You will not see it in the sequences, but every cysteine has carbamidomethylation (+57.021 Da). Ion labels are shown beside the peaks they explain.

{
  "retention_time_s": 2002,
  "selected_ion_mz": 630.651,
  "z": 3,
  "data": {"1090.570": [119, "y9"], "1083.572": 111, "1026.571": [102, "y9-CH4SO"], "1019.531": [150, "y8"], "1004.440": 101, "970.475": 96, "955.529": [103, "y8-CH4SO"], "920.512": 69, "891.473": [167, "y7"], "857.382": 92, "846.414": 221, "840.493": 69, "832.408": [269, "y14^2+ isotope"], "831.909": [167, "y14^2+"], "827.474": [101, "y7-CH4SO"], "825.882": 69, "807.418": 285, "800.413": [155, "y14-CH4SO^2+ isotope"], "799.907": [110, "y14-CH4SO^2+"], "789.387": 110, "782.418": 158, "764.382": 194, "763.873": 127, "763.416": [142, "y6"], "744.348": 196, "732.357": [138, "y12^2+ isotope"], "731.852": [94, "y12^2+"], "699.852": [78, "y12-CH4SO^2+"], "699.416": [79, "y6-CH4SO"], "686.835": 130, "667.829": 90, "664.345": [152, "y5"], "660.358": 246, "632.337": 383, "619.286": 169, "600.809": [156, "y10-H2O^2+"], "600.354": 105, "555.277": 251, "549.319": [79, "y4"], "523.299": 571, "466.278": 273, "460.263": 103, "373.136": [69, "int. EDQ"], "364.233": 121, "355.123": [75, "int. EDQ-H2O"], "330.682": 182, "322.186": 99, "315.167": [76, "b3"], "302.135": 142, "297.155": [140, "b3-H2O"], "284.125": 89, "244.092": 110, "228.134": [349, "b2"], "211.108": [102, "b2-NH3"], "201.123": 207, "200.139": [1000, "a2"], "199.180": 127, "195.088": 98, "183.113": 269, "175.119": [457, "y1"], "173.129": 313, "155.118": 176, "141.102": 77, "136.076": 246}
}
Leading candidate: NLSIEDQAQQVDM[Oxidation]VKR (firm)
Calculated monoisotopic mass: 1888.9313 Da; Share of listed intensity explained: 42%; Backbone bonds with an ion: 10 of 15; From protein: Inosine-5'-monophosphate dehydrogenase (guaB, Q0RRL5); Protein's organism: Frankia alni; Measured neutral mass: 1888.931 Da

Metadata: Organism of origin: Frankia alni ACN14a. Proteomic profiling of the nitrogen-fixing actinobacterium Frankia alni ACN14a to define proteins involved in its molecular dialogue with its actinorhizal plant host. Conditions of this sample: strain: ACN14a. The protease used was trypsin. For these measurements the instrument was Q Exactive.